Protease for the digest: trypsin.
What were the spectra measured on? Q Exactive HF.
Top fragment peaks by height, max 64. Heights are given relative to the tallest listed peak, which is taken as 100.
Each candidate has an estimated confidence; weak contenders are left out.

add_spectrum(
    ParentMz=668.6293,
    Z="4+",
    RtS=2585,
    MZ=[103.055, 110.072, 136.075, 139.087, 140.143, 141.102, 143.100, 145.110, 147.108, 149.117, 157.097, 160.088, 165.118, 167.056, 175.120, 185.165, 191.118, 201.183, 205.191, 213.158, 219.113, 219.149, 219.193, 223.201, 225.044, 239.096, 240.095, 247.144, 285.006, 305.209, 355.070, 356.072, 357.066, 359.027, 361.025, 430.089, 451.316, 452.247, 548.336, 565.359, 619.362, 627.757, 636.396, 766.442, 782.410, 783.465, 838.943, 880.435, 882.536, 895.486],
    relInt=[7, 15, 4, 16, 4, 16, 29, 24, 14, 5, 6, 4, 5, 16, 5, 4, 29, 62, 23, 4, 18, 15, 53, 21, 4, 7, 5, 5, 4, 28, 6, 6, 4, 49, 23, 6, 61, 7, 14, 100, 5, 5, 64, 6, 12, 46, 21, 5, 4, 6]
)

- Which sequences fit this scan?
  [+304.2054]-M[+15.9949]LAEDELRDAVLLVFANK[+304.2054]
Certainty: 99%

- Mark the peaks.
  305.21 = cleaved tag; 451.32 = y1; 452.25 = b1; 548.34 = y2-NH3; 565.36 = y2; 636.40 = y3; 766.44 = y4-NH3; 783.47 = y4; 838.94 = b12²⁺; 880.44 = b5; 882.54 = y5; 895.49 = b13²⁺